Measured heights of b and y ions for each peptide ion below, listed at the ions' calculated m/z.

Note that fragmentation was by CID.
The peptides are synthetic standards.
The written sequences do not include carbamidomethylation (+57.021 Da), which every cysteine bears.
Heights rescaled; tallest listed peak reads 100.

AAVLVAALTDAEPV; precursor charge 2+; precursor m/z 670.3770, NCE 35
215.139 39 y2
242.150 3 b3
344.182 2 y3
355.234 11 b4
415.219 17 y4
454.302 20 b5
525.340 19 b6
530.246 20 y5
596.377 71 b7
631.293 47 y6
709.461 43 b8
744.377 77 y7
810.508 35 b9
815.415 15 y8
886.452 32 y9
925.535 9 b10
985.520 3 y10
996.572 10 b11
1098.604 4 y11
1125.615 100 b12
1222.668 1 b13

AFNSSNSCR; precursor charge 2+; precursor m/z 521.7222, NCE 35
175.119 13 y1
219.113 18 b2
312.132 4 y5++
333.156 17 b3
335.150 13 y2
355.648 7 y6++
412.669 49 y7++
420.188 23 b4
422.182 16 y3
486.204 21 y8++
507.220 8 b5
536.225 30 y4
621.263 7 b6
623.257 42 y5
708.295 4 b7
710.289 61 y6
824.332 100 y7
868.325 8 b8

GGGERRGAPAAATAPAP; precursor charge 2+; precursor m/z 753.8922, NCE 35
284.160 10 y3
301.114 1 b4
355.198 3 y4
371.191 1 b8++
455.236 2 b10++
457.215 4 b5
490.755 4 b11++
526.273 4 b12++
527.282 1 y6
576.797 18 b13++
598.320 24 y7
603.839 100 y13++
612.316 35 b14++
613.316 8 b6
660.842 14 b15++
668.360 5 y14++
670.338 4 b7
696.361 67 b16++
725.381 8 y16++
741.375 5 b8
766.409 3 y9
837.446 1 y10
838.428 1 b9
894.468 1 y11
909.465 2 b10
980.502 1 b11
1050.569 4 y12
1051.539 4 b12
1152.587 1 b13
1206.670 44 y13
1223.624 9 b14
1335.713 1 y14
1391.714 1 b16

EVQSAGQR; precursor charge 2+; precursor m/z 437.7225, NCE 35
175.119 10 y1
216.122 1 y4++
229.118 7 b2
303.178 7 y2
323.667 29 y6++
357.177 8 b3
360.199 100 y3
373.201 4 y7++
431.236 64 y4
444.209 1 b4
515.246 9 b5
518.268 55 y5
572.267 2 b6
646.327 19 y6
700.326 2 b7
745.395 2 y7

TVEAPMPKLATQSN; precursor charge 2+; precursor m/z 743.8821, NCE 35
220.093 2 y2
330.166 8 b3
348.151 2 y3
401.203 16 b4
449.199 13 y4
484.268 2 b9++
520.236 2 y5
543.784 17 y10++
570.310 9 b11++
579.303 14 y11++
629.296 28 b6
633.320 3 y6
634.339 6 b12++
643.824 27 y12++
677.855 49 b13++
693.358 4 y13++
726.349 73 b7
761.415 7 y7
854.444 4 b8
858.468 48 y8
967.528 7 b9
989.508 4 y9
1038.565 16 b10
1086.561 100 y10
1139.613 7 b11
1157.598 9 y11
1267.672 18 b12
1286.641 5 y12

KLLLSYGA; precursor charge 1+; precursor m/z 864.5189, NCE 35
242.186 1 b2
310.140 3 y3
355.270 7 b3
397.172 4 y4
468.354 30 b4
510.256 7 y5
555.386 23 b5
623.340 9 y6
718.450 100 b6
736.424 6 y7
775.471 37 b7

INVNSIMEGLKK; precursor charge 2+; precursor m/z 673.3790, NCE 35
228.134 31 b2
275.208 7 y2
327.203 16 b3
353.202 1 y6++
388.292 3 y3
441.246 18 b4
445.313 23 y4
453.260 4 y8++
510.281 12 y9++
528.278 13 b5
559.816 100 y10++
574.356 24 y5
600.326 24 b11++
616.837 52 y11++
641.362 60 b6
705.396 42 y6
772.402 3 b7
818.480 30 y7
901.445 8 b8
905.512 48 y8
958.466 4 b9
1019.555 68 y9
1071.550 21 b10
1118.624 41 y10
1199.645 18 b11
1232.667 2 y11